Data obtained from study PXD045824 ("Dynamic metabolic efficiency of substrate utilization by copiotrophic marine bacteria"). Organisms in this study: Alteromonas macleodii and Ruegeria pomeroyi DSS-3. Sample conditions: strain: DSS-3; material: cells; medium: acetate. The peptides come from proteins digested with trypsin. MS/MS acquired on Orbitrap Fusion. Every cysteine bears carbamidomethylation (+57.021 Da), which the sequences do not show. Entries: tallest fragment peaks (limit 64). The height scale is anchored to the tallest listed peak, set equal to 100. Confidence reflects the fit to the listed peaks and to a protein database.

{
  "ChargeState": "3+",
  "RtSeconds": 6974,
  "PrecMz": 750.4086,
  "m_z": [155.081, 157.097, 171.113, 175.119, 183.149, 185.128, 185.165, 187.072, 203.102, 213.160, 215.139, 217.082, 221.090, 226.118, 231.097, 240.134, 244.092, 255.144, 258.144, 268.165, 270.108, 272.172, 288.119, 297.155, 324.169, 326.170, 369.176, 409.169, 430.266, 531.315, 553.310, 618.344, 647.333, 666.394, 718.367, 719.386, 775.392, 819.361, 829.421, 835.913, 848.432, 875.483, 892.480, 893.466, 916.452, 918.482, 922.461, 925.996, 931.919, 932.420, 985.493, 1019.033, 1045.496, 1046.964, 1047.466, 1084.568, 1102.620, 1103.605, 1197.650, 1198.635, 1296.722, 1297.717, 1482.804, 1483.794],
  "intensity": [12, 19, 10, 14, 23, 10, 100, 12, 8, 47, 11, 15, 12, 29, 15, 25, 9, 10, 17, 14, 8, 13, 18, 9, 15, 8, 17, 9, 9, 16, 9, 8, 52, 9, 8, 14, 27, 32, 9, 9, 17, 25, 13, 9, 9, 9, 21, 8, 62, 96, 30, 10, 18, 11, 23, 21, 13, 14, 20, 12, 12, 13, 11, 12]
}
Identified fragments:
- a2, 185.165
- b2, 213.160
- internal PGL, 268.165
- internal ADT-H2O, 270.108
- internal ADT, 288.119
- y5, 531.315
- internal PGLWV, 553.310
- y6, 618.344
- internal PGLWVL, 666.394
- y7, 719.386
- y8, 848.432
- y16^2, 875.483
- y17^2, 925.996
- y9, 985.493
- y19^2, 1019.033
- y10, 1084.568
- y11, 1197.650
- y12, 1296.722
- y12 iso1, 1297.717
- y13, 1482.804
Best hit: LVADTPGLWVLVHETSPSTVK
Reliability: 99%
Could also be: none found
PTMs: none | Chemical formula: C103H165N25O31 | Monoisotopic mass: 2248.2103 Da | Precursor error: -2.8 ppm | Explained intensity: 34% | Bonds covered: 12 of 20 | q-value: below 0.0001 | Protein: Nickel uptake substrate-specific transmembrane region (SPO2058, Q5LRR7) | Position in protein: 75-95 | Species: Ruegeria pomeroyi | Observed mass: 2248.204 Da | Residues the ladder does not order: L1-V2, A3-D4, P6-L8, P17-K21